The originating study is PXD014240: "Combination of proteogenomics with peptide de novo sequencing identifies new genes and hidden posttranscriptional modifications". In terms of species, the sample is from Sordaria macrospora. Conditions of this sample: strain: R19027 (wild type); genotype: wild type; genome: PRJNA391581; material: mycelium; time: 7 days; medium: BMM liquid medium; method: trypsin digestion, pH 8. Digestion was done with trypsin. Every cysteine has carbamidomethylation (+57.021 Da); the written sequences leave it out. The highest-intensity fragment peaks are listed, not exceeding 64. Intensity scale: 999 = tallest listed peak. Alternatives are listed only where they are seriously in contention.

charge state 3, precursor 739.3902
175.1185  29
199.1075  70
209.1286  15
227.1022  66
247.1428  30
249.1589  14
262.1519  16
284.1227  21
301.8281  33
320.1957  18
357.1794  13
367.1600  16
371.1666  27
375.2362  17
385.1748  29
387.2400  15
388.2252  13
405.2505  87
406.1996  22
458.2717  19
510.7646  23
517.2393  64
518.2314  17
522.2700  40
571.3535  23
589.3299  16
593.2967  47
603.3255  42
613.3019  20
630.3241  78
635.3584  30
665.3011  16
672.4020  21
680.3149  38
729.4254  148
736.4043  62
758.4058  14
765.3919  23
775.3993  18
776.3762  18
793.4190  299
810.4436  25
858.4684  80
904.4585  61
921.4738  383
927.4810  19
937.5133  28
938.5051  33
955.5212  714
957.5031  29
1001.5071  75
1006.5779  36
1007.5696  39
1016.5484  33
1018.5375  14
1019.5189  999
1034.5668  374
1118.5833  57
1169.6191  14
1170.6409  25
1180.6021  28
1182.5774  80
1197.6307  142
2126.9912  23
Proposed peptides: {"KLYPSFGQLYPEGTLM(ox)LSR": "strong"}
Modified residues: oxidation on M16 | Molecular formula: C102H158N24O29S | Theoretical neutral mass: 2215.1347 Da | Cleavages seen: 12 of 18 | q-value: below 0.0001 | Species: Sordaria macrospora | Measured neutral mass: 2215.149 Da
Fragment ions:
175.1185  29 [y1]
199.1075  70 [PE-28 internal]
209.1286  15 [?]
227.1022  66 [PE internal]
247.1428  30 [?]
249.1589  14 [?]
262.1519  16 [y2]
284.1227  21 [PEG internal]
301.8281  33 [?]
320.1957  18 [?]
357.1794  13 [?]
367.1600  16 [?]
371.1666  27 [?]
375.2362  17 [y3]
385.1748  29 [PEGT internal]
387.2400  15 [b3-18]
388.2252  13 [b3-17]
405.2505  87 [b3]
406.1996  22 [?]
458.2717  19 [y4-64]
510.7646  23 [?]
517.2393  64 [PSFGQ internal]
518.2314  17 [?]
522.2700  40 [y4]
571.3535  23 [y5-64]
589.3299  16 [b5]
593.2967  47 [?]
603.3255  42 [?]
613.3019  20 [?]
630.3241  78 [PSFGQL internal]
635.3584  30 [y5]
665.3011  16 [?]
672.4020  21 [y6-64]
680.3149  38 [?]
729.4254  148 [y7-64]
736.4043  62 [b6]
758.4058  14 [?]
765.3919  23 [?]
775.3993  18 [?]
776.3762  18 [?]
793.4190  299 [b7]
810.4436  25 [?]
858.4684  80 [y8-64]
904.4585  61 [b8-17]
921.4738  383 [b8]
927.4810  19 [?]
937.5133  28 [?]
938.5051  33 [?]
955.5212  714 [y9-64]
957.5031  29 [?]
1001.5071  75 [y9-18]
1006.5779  36 [a9]
1007.5696  39 [?]
1016.5484  33 [b9-18]
1018.5375  14 [?]
1019.5189  999 [y9]
1034.5668  374 [b9]
1118.5833  57 [y10-64]
1169.6191  14 [?]
1170.6409  25 [?]
1180.6021  28 [b10-17]
1182.5774  80 [y10]
1197.6307  142 [b10]
2126.9912  23 [?]